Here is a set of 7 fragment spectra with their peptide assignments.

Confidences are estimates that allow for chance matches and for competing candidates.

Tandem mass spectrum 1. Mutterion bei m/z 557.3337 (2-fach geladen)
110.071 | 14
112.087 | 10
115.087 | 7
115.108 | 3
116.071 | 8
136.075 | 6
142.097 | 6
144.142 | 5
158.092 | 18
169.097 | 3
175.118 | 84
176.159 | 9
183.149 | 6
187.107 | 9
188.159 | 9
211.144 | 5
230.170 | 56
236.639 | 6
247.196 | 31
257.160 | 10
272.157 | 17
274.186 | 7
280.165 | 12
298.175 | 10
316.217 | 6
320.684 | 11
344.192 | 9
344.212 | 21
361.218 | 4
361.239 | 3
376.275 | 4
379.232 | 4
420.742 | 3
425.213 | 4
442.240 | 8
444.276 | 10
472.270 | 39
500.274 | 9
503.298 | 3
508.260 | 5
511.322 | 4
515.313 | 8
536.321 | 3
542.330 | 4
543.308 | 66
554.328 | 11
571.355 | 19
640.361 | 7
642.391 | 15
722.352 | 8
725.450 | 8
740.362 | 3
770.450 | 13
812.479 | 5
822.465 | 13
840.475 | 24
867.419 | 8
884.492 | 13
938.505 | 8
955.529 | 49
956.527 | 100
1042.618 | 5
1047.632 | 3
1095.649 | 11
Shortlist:
1) [TMT6plex]-NQAPLSVR [0.99]
Annotation:
110.071 | 14 [unassigned]
112.087 | 10 [immonium R-NH3]
115.087 | 7 [unassigned]
115.108 | 3 [unassigned]
116.071 | 8 [unassigned]
136.075 | 6 [unassigned]
142.097 | 6 [unassigned]
144.142 | 5 [unassigned]
158.092 | 18 [y1-NH3]
169.097 | 3 [internal-AP]
175.118 | 84 [y1]
176.159 | 9 [unassigned]
183.149 | 6 [internal-PL-CO]
187.107 | 9 [internal-SV]
188.159 | 9 [unassigned]
211.144 | 5 [internal-PL]
230.170 | 56 [whole tag]
236.639 | 6 [unassigned]
247.196 | 31 [unassigned]
257.160 | 10 [y2-NH3]
272.157 | 17 [unassigned]
274.186 | 7 [y2]
280.165 | 12 [internal-PLS-H2O]
298.175 | 10 [internal-PLS]
316.217 | 6 [a1]
320.684 | 11 [unassigned]
344.192 | 9 [y3-NH3]
344.212 | 21 [b1]
361.218 | 4 [y3]
361.239 | 3 [unassigned]
376.275 | 4 [unassigned]
379.232 | 4 [unassigned]
420.742 | 3 [unassigned]
425.213 | 4 [unassigned]
442.240 | 8 [unassigned]
444.276 | 10 [a2]
472.270 | 39 [b2]
500.274 | 9 [unassigned]
503.298 | 3 [unassigned]
508.260 | 5 [unassigned]
511.322 | 4 [unassigned]
515.313 | 8 [a3]
536.321 | 3 [unassigned]
542.330 | 4 [unassigned]
543.308 | 66 [b3]
554.328 | 11 [y5-NH3]
571.355 | 19 [y5]
640.361 | 7 [b4]
642.391 | 15 [y6]
722.352 | 8 [unassigned]
725.450 | 8 [unassigned]
740.362 | 3 [unassigned]
770.450 | 13 [y7]
812.479 | 5 [a6]
822.465 | 13 [b6-H2O]
840.475 | 24 [b6]
867.419 | 8 [unassigned]
884.492 | 13 [unassigned]
938.505 | 8 [unassigned]
955.529 | 49 [unassigned]
956.527 | 100 [unassigned]
1042.618 | 5 [unassigned]
1047.632 | 3 [unassigned]
1095.649 | 11 [unassigned]

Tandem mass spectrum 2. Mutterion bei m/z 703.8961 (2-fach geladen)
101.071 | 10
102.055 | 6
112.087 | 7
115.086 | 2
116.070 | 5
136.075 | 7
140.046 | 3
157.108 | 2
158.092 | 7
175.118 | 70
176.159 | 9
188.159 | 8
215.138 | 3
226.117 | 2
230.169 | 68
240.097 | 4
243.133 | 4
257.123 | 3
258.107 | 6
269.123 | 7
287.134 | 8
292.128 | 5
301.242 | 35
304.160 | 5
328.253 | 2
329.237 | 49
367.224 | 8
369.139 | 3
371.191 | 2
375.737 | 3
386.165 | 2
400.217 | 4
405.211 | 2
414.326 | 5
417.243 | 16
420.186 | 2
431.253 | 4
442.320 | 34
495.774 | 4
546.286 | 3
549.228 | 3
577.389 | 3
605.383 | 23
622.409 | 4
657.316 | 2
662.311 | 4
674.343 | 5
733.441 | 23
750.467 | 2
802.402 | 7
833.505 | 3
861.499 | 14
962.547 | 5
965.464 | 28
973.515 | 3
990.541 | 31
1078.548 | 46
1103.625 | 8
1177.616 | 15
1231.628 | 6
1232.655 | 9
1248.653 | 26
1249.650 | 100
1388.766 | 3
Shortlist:
1) [TMT6plex]-VIYQQEIER [0.99]
Annotation:
101.071 | 10 [immonium Q]
102.055 | 6 [immonium E]
112.087 | 7 [immonium R-NH3]
115.086 | 2 [unassigned]
116.070 | 5 [unassigned]
136.075 | 7 [immonium Y]
140.046 | 3 [unassigned]
157.108 | 2 [y1-H2O]
158.092 | 7 [y1-NH3]
175.118 | 70 [y1]
176.159 | 9 [unassigned]
188.159 | 8 [unassigned]
215.138 | 3 [internal-EI-CO]
226.117 | 2 [unassigned]
230.169 | 68 [whole tag]
240.097 | 4 [internal-QE-H2O]
243.133 | 4 [internal-EI]
257.123 | 3 [internal-QQ]
258.107 | 6 [internal-QE]
269.123 | 7 [unassigned]
287.134 | 8 [y2-NH3]
292.128 | 5 [internal-YQ]
301.242 | 35 [a1]
304.160 | 5 [y2]
328.253 | 2 [unassigned]
329.237 | 49 [b1]
367.224 | 8 [unassigned]
369.139 | 3 [unassigned]
371.191 | 2 [internal-QEI]
375.737 | 3 [unassigned]
386.165 | 2 [internal-QQE]
400.217 | 4 [y3-NH3]
405.211 | 2 [internal-IYQ]
414.326 | 5 [a2]
417.243 | 16 [y3]
420.186 | 2 [internal-YQQ]
431.253 | 4 [unassigned]
442.320 | 34 [b2]
495.774 | 4 [unassigned]
546.286 | 3 [y4]
549.228 | 3 [internal-YQQE]
577.389 | 3 [a3]
605.383 | 23 [b3]
622.409 | 4 [unassigned]
657.316 | 2 [y5-NH3]
662.311 | 4 [unassigned]
674.343 | 5 [y5]
733.441 | 23 [b4]
750.467 | 2 [unassigned]
802.402 | 7 [y6]
833.505 | 3 [a5]
861.499 | 14 [b5]
962.547 | 5 [a6]
965.464 | 28 [y7]
973.515 | 3 [b6-NH3]
990.541 | 31 [b6]
1078.548 | 46 [y8]
1103.625 | 8 [b7]
1177.616 | 15 [unassigned]
1231.628 | 6 [unassigned]
1232.655 | 9 [b8]
1248.653 | 26 [unassigned]
1249.650 | 100 [unassigned]
1388.766 | 3 [unassigned]

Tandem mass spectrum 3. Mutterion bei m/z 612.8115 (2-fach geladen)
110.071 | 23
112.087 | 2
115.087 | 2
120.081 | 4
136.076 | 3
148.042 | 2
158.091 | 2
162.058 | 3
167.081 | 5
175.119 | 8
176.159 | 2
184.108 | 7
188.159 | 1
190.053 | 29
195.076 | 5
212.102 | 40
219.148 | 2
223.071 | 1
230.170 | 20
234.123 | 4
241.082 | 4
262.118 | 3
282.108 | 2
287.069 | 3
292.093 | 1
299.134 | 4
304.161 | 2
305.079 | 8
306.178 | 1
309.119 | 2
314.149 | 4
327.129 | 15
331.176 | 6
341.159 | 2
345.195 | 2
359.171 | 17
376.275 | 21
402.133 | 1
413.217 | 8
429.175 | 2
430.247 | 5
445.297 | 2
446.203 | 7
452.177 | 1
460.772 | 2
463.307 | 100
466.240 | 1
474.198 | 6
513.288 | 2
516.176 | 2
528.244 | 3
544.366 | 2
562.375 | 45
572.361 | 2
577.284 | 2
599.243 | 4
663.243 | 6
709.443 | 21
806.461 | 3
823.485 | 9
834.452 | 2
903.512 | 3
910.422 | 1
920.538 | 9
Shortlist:
1) [Acetyl]-M[Oxidation]DPNFVSK[TMT6plex] [0.99]
Annotation:
110.071 | 23 [unassigned]
112.087 | 2 [unassigned]
115.087 | 2 [unassigned]
120.081 | 4 [immonium F]
136.076 | 3 [unassigned]
148.042 | 2 [unassigned]
158.091 | 2 [unassigned]
162.058 | 3 [a1]
167.081 | 5 [unassigned]
175.119 | 8 [unassigned]
176.159 | 2 [unassigned]
184.108 | 7 [internal-PN-CO]
188.159 | 1 [unassigned]
190.053 | 29 [b1]
195.076 | 5 [unassigned]
212.102 | 40 [internal-PN]
219.148 | 2 [unassigned]
223.071 | 1 [unassigned]
230.170 | 20 [whole tag]
234.123 | 4 [internal-NF-CO]
241.082 | 4 [b2-CH4SO]
262.118 | 3 [internal-NF]
282.108 | 2 [unassigned]
287.069 | 3 [b2-H2O]
292.093 | 1 [unassigned]
299.134 | 4 [unassigned]
304.161 | 2 [unassigned]
305.079 | 8 [b2]
306.178 | 1 [unassigned]
309.119 | 2 [unassigned]
314.149 | 4 [unassigned]
327.129 | 15 [internal-DPN]
331.176 | 6 [unassigned]
341.159 | 2 [unassigned]
345.195 | 2 [unassigned]
359.171 | 17 [internal-PNF]
376.275 | 21 [y1]
402.133 | 1 [b3]
413.217 | 8 [unassigned]
429.175 | 2 [unassigned]
430.247 | 5 [unassigned]
445.297 | 2 [y2-H2O]
446.203 | 7 [unassigned]
452.177 | 1 [b4-CH4SO]
460.772 | 2 [y6^2]
463.307 | 100 [y2]
466.240 | 1 [unassigned]
474.198 | 6 [internal-DPNF]
513.288 | 2 [unassigned]
516.176 | 2 [b4]
528.244 | 3 [unassigned]
544.366 | 2 [y3-H2O]
562.375 | 45 [y3]
572.361 | 2 [unassigned]
577.284 | 2 [unassigned]
599.243 | 4 [b5-CH4SO]
663.243 | 6 [b5]
709.443 | 21 [y4]
806.461 | 3 [y5-NH3]
823.485 | 9 [y5]
834.452 | 2 [unassigned]
903.512 | 3 [y6-NH3]
910.422 | 1 [unassigned]
920.538 | 9 [y6]

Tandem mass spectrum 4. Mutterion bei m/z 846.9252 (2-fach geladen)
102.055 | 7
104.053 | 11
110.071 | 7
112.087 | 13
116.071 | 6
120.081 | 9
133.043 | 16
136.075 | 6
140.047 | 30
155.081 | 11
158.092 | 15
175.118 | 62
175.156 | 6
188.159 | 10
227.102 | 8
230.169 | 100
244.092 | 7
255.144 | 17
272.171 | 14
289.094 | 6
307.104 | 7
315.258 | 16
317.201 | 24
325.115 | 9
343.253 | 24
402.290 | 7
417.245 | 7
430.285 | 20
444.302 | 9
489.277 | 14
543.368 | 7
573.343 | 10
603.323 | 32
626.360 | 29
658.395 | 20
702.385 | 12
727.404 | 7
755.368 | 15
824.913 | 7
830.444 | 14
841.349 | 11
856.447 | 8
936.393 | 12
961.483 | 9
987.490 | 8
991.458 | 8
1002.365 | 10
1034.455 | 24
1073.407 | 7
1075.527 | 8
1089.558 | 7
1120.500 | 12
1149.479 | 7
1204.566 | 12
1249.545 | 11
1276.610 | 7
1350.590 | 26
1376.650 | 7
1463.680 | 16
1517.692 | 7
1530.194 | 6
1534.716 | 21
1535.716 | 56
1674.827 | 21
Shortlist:
1) [TMT6plex]-LTEEQMNELNSR [0.99]
Annotation:
102.055 | 7 [immonium E]
104.053 | 11 [immonium M]
110.071 | 7 [unassigned]
112.087 | 13 [immonium R-NH3]
116.071 | 6 [unassigned]
120.081 | 9 [unassigned]
133.043 | 16 [unassigned]
136.075 | 6 [unassigned]
140.047 | 30 [unassigned]
155.081 | 11 [unassigned]
158.092 | 15 [y1-NH3]
175.118 | 62 [y1]
175.156 | 6 [unassigned]
188.159 | 10 [unassigned]
227.102 | 8 [unassigned]
230.169 | 100 [whole tag]
244.092 | 7 [unassigned]
255.144 | 17 [unassigned]
272.171 | 14 [unassigned]
289.094 | 6 [unassigned]
307.104 | 7 [unassigned]
315.258 | 16 [a1]
317.201 | 24 [unassigned]
325.115 | 9 [unassigned]
343.253 | 24 [b1]
402.290 | 7 [unassigned]
417.245 | 7 [unassigned]
430.285 | 20 [unassigned]
444.302 | 9 [b2]
489.277 | 14 [y4]
543.368 | 7 [unassigned]
573.343 | 10 [b3]
603.323 | 32 [unassigned]
626.360 | 29 [unassigned]
658.395 | 20 [unassigned]
702.385 | 12 [b4]
727.404 | 7 [unassigned]
755.368 | 15 [unassigned]
824.913 | 7 [unassigned]
830.444 | 14 [b5]
841.349 | 11 [unassigned]
856.447 | 8 [unassigned]
936.393 | 12 [unassigned]
961.483 | 9 [b6]
987.490 | 8 [unassigned]
991.458 | 8 [y8]
1002.365 | 10 [unassigned]
1034.455 | 24 [unassigned]
1073.407 | 7 [unassigned]
1075.527 | 8 [b7]
1089.558 | 7 [unassigned]
1120.500 | 12 [y9]
1149.479 | 7 [unassigned]
1204.566 | 12 [b8]
1249.545 | 11 [y10]
1276.610 | 7 [unassigned]
1350.590 | 26 [y11]
1376.650 | 7 [unassigned]
1463.680 | 16 [unassigned]
1517.692 | 7 [unassigned]
1530.194 | 6 [unassigned]
1534.716 | 21 [unassigned]
1535.716 | 56 [unassigned]
1674.827 | 21 [unassigned]

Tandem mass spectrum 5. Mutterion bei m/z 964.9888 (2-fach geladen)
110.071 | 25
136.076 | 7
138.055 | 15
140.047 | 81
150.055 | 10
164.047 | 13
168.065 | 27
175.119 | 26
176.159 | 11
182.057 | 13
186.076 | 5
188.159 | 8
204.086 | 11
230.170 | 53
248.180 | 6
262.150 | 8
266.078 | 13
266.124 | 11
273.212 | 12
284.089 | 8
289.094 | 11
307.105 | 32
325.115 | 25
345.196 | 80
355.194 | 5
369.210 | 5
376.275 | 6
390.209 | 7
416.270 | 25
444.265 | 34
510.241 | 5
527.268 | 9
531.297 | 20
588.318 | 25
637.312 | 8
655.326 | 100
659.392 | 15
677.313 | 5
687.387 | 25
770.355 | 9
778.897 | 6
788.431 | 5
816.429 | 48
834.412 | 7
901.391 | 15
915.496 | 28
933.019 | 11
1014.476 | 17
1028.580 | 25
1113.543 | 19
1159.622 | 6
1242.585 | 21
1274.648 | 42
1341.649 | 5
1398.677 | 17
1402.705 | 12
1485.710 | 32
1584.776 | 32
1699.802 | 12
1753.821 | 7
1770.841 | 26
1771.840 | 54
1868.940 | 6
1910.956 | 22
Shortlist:
1) [TMT6plex]-DVSGVEVLMDQHQSR [0.99]
Annotation:
110.071 | 25 [immonium H]
136.076 | 7 [unassigned]
138.055 | 15 [unassigned]
140.047 | 81 [unassigned]
150.055 | 10 [unassigned]
164.047 | 13 [unassigned]
168.065 | 27 [unassigned]
175.119 | 26 [y1]
176.159 | 11 [unassigned]
182.057 | 13 [unassigned]
186.076 | 5 [unassigned]
188.159 | 8 [unassigned]
204.086 | 11 [unassigned]
230.170 | 53 [whole tag]
248.180 | 6 [unassigned]
262.150 | 8 [y2]
266.078 | 13 [unassigned]
266.124 | 11 [internal-QH]
273.212 | 12 [unassigned]
284.089 | 8 [unassigned]
289.094 | 11 [unassigned]
307.105 | 32 [unassigned]
325.115 | 25 [unassigned]
345.196 | 80 [b1]
355.194 | 5 [unassigned]
369.210 | 5 [unassigned]
376.275 | 6 [unassigned]
390.209 | 7 [y3]
416.270 | 25 [a2]
444.265 | 34 [b2]
510.241 | 5 [y4-NH3]
527.268 | 9 [y4]
531.297 | 20 [b3]
588.318 | 25 [b4]
637.312 | 8 [y5-H2O]
655.326 | 100 [y5]
659.392 | 15 [a5]
677.313 | 5 [unassigned]
687.387 | 25 [b5]
770.355 | 9 [y6]
778.897 | 6 [unassigned]
788.431 | 5 [a6]
816.429 | 48 [b6]
834.412 | 7 [b13^2]
901.391 | 15 [y7]
915.496 | 28 [b7]
933.019 | 11 [unassigned]
1014.476 | 17 [y8]
1028.580 | 25 [b8]
1113.543 | 19 [y9]
1159.622 | 6 [b9]
1242.585 | 21 [y10]
1274.648 | 42 [b10]
1341.649 | 5 [y11]
1398.677 | 17 [y12]
1402.705 | 12 [b11]
1485.710 | 32 [y13]
1584.776 | 32 [y14]
1699.802 | 12 [unassigned]
1753.821 | 7 [unassigned]
1770.841 | 26 [unassigned]
1771.840 | 54 [unassigned]
1868.940 | 6 [unassigned]
1910.956 | 22 [unassigned]

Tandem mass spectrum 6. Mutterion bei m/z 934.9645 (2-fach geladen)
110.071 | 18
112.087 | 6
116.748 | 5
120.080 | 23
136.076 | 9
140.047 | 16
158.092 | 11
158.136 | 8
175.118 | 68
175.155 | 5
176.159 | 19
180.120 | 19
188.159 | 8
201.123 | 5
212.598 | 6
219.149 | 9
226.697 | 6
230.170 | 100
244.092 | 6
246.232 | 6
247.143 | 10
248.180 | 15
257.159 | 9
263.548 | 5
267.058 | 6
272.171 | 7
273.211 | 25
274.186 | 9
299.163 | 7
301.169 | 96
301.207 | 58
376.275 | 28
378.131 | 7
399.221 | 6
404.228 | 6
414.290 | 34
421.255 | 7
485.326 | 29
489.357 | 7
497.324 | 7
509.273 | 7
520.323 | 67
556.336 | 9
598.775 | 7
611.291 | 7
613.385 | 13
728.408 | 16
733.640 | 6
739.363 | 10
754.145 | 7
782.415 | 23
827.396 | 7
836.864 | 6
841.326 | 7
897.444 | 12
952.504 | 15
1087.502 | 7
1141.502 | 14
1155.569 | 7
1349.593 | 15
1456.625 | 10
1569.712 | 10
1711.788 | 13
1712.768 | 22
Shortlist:
1) [TMT6plex]-ALAQDEDDFDVFVR [0.99]
Annotation:
110.071 | 18 [unassigned]
112.087 | 6 [immonium R-NH3]
116.748 | 5 [unassigned]
120.080 | 23 [immonium F]
136.076 | 9 [unassigned]
140.047 | 16 [unassigned]
158.092 | 11 [y1-NH3]
158.136 | 8 [unassigned]
175.118 | 68 [y1]
175.155 | 5 [unassigned]
176.159 | 19 [unassigned]
180.120 | 19 [unassigned]
188.159 | 8 [unassigned]
201.123 | 5 [unassigned]
212.598 | 6 [unassigned]
219.149 | 9 [internal-VF-CO]
226.697 | 6 [unassigned]
230.170 | 100 [whole tag]
244.092 | 6 [internal-QD]
246.232 | 6 [unassigned]
247.143 | 10 [internal-VF]
248.180 | 15 [unassigned]
257.159 | 9 [y2-NH3]
263.548 | 5 [unassigned]
267.058 | 6 [unassigned]
272.171 | 7 [unassigned]
273.211 | 25 [a1]
274.186 | 9 [y2]
299.163 | 7 [unassigned]
301.169 | 96 [unassigned]
301.207 | 58 [b1]
376.275 | 28 [unassigned]
378.131 | 7 [internal-DDF]
399.221 | 6 [unassigned]
404.228 | 6 [y3-NH3]
414.290 | 34 [b2]
421.255 | 7 [y3]
485.326 | 29 [b3]
489.357 | 7 [unassigned]
497.324 | 7 [unassigned]
509.273 | 7 [unassigned]
520.323 | 67 [y4]
556.336 | 9 [unassigned]
598.775 | 7 [unassigned]
611.291 | 7 [unassigned]
613.385 | 13 [b4]
728.408 | 16 [b5]
733.640 | 6 [unassigned]
739.363 | 10 [unassigned]
754.145 | 7 [unassigned]
782.415 | 23 [y6]
827.396 | 7 [unassigned]
836.864 | 6 [unassigned]
841.326 | 7 [unassigned]
897.444 | 12 [y7]
952.504 | 15 [unassigned]
1087.502 | 7 [b8]
1141.502 | 14 [y9]
1155.569 | 7 [unassigned]
1349.593 | 15 [b10]
1456.625 | 10 [unassigned]
1569.712 | 10 [unassigned]
1711.788 | 13 [unassigned]
1712.768 | 22 [unassigned]

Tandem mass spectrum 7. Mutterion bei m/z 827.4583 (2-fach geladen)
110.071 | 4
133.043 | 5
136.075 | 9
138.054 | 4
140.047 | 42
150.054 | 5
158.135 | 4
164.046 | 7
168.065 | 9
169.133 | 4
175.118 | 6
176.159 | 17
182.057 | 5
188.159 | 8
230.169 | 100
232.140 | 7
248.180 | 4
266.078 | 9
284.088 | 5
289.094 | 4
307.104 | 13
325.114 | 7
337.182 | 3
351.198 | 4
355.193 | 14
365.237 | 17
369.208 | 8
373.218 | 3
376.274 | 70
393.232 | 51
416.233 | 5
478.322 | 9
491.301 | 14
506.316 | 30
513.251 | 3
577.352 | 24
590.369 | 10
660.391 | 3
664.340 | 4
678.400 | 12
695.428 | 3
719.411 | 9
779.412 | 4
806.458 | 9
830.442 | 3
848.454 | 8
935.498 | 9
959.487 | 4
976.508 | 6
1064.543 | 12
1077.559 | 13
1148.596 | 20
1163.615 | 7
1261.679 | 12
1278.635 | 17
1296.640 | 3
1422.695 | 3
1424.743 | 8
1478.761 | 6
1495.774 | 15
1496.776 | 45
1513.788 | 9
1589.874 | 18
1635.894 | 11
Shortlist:
1) [TMT6plex]-YIATQEEVDK[TMT6plex] [0.99]
Annotation:
110.071 | 4 [unassigned]
133.043 | 5 [unassigned]
136.075 | 9 [immonium Y]
138.054 | 4 [unassigned]
140.047 | 42 [unassigned]
150.054 | 5 [unassigned]
158.135 | 4 [unassigned]
164.046 | 7 [unassigned]
168.065 | 9 [unassigned]
169.133 | 4 [unassigned]
175.118 | 6 [unassigned]
176.159 | 17 [unassigned]
182.057 | 5 [unassigned]
188.159 | 8 [unassigned]
230.169 | 100 [whole tag]
232.140 | 7 [unassigned]
248.180 | 4 [unassigned]
266.078 | 9 [unassigned]
284.088 | 5 [unassigned]
289.094 | 4 [unassigned]
307.104 | 13 [unassigned]
325.114 | 7 [unassigned]
337.182 | 3 [unassigned]
351.198 | 4 [unassigned]
355.193 | 14 [unassigned]
365.237 | 17 [a1]
369.208 | 8 [unassigned]
373.218 | 3 [unassigned]
376.274 | 70 [y1]
393.232 | 51 [b1]
416.233 | 5 [unassigned]
478.322 | 9 [a2]
491.301 | 14 [y2]
506.316 | 30 [b2]
513.251 | 3 [unassigned]
577.352 | 24 [b3]
590.369 | 10 [y3]
660.391 | 3 [b4-H2O]
664.340 | 4 [unassigned]
678.400 | 12 [b4]
695.428 | 3 [unassigned]
719.411 | 9 [y4]
779.412 | 4 [unassigned]
806.458 | 9 [b5]
830.442 | 3 [y5-H2O]
848.454 | 8 [y5]
935.498 | 9 [b6]
959.487 | 4 [y6-NH3]
976.508 | 6 [y6]
1064.543 | 12 [b7]
1077.559 | 13 [y7]
1148.596 | 20 [y8]
1163.615 | 7 [b8]
1261.679 | 12 [y9]
1278.635 | 17 [b9]
1296.640 | 3 [unassigned]
1422.695 | 3 [unassigned]
1424.743 | 8 [unassigned]
1478.761 | 6 [unassigned]
1495.774 | 15 [unassigned]
1496.776 | 45 [unassigned]
1513.788 | 9 [unassigned]
1589.874 | 18 [unassigned]
1635.894 | 11 [unassigned]

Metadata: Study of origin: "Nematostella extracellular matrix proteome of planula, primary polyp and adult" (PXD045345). Sample: Nematostella vectensis. Proteolytic enzyme: trypsin. The mass spectrometer was Q Exactive.